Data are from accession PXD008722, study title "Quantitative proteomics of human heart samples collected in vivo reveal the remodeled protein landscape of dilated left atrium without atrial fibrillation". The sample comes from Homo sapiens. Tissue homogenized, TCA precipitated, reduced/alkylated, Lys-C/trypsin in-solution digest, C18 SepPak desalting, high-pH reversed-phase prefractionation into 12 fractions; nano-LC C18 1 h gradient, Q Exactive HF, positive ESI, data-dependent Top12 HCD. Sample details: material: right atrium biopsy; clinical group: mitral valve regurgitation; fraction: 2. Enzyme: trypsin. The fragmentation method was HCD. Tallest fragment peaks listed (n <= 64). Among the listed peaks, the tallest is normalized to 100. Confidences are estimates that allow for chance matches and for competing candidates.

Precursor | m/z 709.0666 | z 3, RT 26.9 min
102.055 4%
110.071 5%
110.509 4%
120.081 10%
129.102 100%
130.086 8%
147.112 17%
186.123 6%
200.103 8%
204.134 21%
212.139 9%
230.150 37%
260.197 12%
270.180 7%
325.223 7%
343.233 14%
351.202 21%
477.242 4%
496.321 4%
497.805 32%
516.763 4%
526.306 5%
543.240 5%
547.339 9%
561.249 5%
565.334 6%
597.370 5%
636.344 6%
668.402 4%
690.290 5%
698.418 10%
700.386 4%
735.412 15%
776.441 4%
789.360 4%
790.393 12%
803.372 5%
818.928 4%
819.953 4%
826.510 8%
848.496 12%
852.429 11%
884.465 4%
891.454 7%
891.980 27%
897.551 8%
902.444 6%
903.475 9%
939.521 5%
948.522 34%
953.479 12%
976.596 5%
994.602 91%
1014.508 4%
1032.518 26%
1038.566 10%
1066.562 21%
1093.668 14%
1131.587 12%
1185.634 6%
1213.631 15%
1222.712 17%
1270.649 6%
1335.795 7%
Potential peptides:
1. TKLGSSSEIEVPAKTTHVLK, probability 0.99
PTMs: none
Intensity explained: 70%
Cleavages seen: 15 of 19
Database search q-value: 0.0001
Protein match: MICOS complex subunit MIC27 (APOOL, Q6UXV4)
Neutral mass: 2124.178 Da
Order not fixed by the main ion series: T1-K2, G4-S5, S7-E8, H17-V18
Annotated peaks: 102.055 is Imm-E, 110.071 is Imm-H, 129.102 is y1-H2O, 130.086 is y1-NH3, 147.112 is y1, 212.139 is b2-H2O, 230.150 is b2, 260.197 is y2, 325.223 is b3-H2O, 343.233 is b3, 496.321 is y4, 497.805 is y9²⁺, 516.763 is b10²⁺, 547.339 is y10²⁺, 597.370 is y5, 636.344 is internal-PAKTTH, 668.402 is y12²⁺, 698.418 is y6, 776.441 is y14²⁺, 790.393 is b8, 819.953 is y15²⁺, 826.510 is y7, 891.980 is y17²⁺, 897.551 is y8, 903.475 is b9, 939.521 is y18-H2O²⁺, 948.522 is y18²⁺, 976.596 is y9-H2O, 994.602 is y9, 1014.508 is b10-H2O, 1032.518 is b10, 1093.668 is y10, 1131.587 is b11, 1222.712 is y11, 1335.795 is y12
Probable second peptide in the scan: AQVARPGGDTIFGK (2+), giving 200.103 is b2, 204.134 is y2, 351.202 is y3, 526.306 is b5, 565.334 is y5, 852.429 is b9, 891.454 is y9, 953.479 is b10, 1066.562 is b11, 1213.631 is b12, 1270.649 is b13